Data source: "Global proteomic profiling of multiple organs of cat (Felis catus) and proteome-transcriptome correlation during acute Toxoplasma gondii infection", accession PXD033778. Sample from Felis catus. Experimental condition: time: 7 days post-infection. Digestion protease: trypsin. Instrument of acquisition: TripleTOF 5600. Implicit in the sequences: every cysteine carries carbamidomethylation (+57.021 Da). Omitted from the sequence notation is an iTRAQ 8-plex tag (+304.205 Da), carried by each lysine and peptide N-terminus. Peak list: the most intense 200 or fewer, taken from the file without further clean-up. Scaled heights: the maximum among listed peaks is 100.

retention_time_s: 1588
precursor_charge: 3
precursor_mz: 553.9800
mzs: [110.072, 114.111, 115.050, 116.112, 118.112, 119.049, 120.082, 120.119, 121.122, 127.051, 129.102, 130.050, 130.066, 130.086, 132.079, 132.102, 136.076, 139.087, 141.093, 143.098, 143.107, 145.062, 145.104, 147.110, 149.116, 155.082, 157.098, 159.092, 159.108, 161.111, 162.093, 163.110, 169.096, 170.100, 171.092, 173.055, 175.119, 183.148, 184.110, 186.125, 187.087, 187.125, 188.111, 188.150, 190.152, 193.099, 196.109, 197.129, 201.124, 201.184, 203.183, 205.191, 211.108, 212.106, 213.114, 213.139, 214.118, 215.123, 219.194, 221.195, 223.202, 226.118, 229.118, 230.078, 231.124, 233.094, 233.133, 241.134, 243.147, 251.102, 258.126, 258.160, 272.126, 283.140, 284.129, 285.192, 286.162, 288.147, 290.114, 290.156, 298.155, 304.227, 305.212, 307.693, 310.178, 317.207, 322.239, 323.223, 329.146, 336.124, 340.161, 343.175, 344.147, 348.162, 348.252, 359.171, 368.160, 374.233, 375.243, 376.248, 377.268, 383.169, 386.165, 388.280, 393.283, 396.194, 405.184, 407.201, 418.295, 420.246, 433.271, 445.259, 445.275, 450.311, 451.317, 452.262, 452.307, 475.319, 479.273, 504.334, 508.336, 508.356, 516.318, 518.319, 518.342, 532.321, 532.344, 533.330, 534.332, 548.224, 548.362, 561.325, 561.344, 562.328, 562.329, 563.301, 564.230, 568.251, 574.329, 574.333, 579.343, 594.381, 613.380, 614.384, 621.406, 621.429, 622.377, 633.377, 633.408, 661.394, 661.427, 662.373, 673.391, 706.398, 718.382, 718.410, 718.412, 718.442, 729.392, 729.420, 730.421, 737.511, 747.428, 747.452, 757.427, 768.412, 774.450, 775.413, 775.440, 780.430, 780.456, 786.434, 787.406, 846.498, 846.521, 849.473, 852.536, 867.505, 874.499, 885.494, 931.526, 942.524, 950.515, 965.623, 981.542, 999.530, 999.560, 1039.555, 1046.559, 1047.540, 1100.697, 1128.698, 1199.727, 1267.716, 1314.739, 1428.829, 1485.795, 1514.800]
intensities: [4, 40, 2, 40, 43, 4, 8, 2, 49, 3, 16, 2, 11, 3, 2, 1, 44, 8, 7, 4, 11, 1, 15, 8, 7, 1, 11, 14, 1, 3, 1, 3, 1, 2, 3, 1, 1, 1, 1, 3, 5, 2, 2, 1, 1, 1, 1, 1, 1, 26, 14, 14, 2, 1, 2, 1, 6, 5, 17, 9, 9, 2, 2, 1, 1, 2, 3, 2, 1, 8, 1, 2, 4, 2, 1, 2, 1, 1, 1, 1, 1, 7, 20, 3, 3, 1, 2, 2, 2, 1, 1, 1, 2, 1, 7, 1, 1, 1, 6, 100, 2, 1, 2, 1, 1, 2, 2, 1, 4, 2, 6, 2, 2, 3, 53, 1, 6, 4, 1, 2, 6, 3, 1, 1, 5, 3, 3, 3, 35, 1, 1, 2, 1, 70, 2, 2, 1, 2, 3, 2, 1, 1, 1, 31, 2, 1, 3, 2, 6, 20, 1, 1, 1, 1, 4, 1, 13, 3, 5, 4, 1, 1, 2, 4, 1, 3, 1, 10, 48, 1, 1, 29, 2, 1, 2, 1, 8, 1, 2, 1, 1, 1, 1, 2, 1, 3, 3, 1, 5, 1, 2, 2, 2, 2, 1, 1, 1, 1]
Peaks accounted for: [(114.111, "reporter ion"), (115.050, "internal GG"), (116.112, "reporter ion"), (118.112, "reporter ion"), (120.119, "reporter ion"), (121.122, "reporter ion"), (129.102, "internal VG-CO"), (136.076, "imm Y"), (157.098, "internal VG"), (159.092, "imm W"), (173.055, "internal GD"), (214.118, "internal VGG"), (305.212, "intact tag"), (307.693, "y2^2"), (329.146, "internal GVGD"), (343.175, "internal WVG"), (348.252, "a1"), (376.248, "b1"), (451.317, "y1"), (534.332, "a2"), (562.328, "b2"), (614.384, "y2"), (633.408, "a3"), (661.394, "b3"), (718.412, "b4"), (729.420, "y3"), (730.421, "y3 iso1"), (757.427, "b5-H2O"), (768.412, "y4-H2O"), (775.440, "b5"), (786.434, "y4"), (874.499, "b6"), (885.494, "y5"), (931.526, "b7"), (942.524, "y6"), (981.542, "y7-H2O"), (999.530, "y7"), (1046.559, "b8")]
Suggested sequence: AWVGGVGDYK
Match probability: 0.99
Alternatives: none
Modifications: only the fixed ones
Formula: C63[13C]14H118N18[15N]2O20
Theoretical neutral mass: 1658.9242 Da
Precursor error: -3.6 ppm
Species: Felis catus
Measured neutral mass: 1658.918 Da
Residues whose order the peaks leave open: none